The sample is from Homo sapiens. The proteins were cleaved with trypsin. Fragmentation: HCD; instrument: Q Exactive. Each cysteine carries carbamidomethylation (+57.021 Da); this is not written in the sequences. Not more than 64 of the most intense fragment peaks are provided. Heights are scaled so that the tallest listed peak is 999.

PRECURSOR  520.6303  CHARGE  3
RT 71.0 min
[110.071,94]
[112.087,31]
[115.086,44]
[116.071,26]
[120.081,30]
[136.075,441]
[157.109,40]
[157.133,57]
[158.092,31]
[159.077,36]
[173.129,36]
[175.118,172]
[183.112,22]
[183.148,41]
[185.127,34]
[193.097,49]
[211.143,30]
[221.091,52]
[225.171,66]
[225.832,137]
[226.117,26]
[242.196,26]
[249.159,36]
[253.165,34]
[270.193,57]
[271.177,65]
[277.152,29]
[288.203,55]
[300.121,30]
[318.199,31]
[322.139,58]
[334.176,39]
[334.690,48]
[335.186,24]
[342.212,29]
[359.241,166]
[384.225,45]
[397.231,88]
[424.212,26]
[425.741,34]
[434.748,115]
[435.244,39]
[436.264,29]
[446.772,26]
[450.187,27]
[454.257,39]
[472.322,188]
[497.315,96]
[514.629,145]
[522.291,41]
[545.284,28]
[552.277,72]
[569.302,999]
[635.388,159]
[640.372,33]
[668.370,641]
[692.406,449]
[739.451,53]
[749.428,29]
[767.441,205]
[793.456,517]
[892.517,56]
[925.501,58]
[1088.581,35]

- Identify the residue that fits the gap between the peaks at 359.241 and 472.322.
  The residue mass of leucine or isoleucine (L/I) is 113.084, which matches the gap of 113.081.

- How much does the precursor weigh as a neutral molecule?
  A neutral mass of 1558.869 Da follows from (m/z − 1.00728) × 3.

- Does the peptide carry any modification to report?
  Negative.

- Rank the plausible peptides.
  RLPSDVVTGYLALR [high]

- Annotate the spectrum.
  112.09 is imm(R-NH3), 136.08 is imm(Y), 157.11 is y1-H2O, 157.13 is internal-LA-CO, 158.09 is y1-NH3, 159.08 is internal-TG, 175.12 is y1, 183.15 is internal-LP-CO, 185.13 is internal-LA, 193.10 is internal-GY-CO, 211.14 is internal-LP, 221.09 is internal-GY, 242.20 is a2, 249.16 is internal-YL-CO, 253.17 is b2-NH3, 270.19 is b2, 271.18 is y2-NH3, 277.15 is internal-YL, 288.20 is y2, 300.12 is internal-PSD, 318.20 is y5^2, 322.14 is internal-TGY, 334.18 is internal-GYL, 334.69 is b6^2, 342.21 is y3-NH3, 359.24 is y3, 384.23 is b7^2, 397.23 is y7^2, 425.74 is b8-H2O^2, 434.75 is b8^2, 436.26 is b4-H2O, 446.77 is y8^2, 454.26 is b9-H2O^2, 472.32 is y4, 514.63 is parent-H2O^3, 552.28 is b5-NH3, 569.30 is b5, 635.39 is y5, 668.37 is b6, 692.41 is y6, 749.43 is b7-H2O, 767.44 is b7, 793.46 is y7, 892.52 is y8, 925.50 is b9, 1088.58 is b10